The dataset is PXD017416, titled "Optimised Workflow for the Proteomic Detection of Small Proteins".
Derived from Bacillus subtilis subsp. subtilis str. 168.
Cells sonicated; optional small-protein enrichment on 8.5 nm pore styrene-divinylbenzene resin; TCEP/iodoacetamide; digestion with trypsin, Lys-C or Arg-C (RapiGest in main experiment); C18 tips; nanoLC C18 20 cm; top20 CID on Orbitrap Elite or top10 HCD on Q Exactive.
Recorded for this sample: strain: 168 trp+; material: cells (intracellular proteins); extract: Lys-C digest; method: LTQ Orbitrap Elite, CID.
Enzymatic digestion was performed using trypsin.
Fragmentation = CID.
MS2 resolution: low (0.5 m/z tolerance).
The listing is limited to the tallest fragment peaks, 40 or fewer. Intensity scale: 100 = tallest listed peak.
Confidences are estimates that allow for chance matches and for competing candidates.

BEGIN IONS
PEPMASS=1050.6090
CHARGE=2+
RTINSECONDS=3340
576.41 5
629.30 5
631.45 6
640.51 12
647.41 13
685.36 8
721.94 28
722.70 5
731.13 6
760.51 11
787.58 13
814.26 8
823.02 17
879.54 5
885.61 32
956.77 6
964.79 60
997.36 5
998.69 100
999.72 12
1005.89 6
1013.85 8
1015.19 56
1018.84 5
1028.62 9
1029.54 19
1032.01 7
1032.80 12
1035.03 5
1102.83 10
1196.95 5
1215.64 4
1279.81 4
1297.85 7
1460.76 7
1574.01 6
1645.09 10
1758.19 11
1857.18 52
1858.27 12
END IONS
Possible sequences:
  D(cam)IGRSVSLLPTTYIAIVPK, 45%
  (cam)-DIGRSVSLLPTTYIAIVPK, 35%
  something else, 20%
Protein: Lactate utilization protein C (lutC, O32259); Location: 160-178; Protein's organism: Bacillus subtilis; Precursor neutral mass: 2099.203 Da
Peaks accounted for (first sequence): 998.69 b9, 964.79 y18^2, 1857.18 b17, 885.61 b8, 823.02 b15^2, 787.58 b14^2, 999.72 b9+i, 640.51 y6, 1858.27 b17+i, 1758.19 y16, 1645.09 b15, 1102.83 y10, 814.26 b15-H2O^2, 685.36 b6, 1297.85 b12, 1460.76 b13, 1005.89 y9, 731.13 b13^2, 1574.01 b14, 1196.95 b11, 1279.81 b12-H2O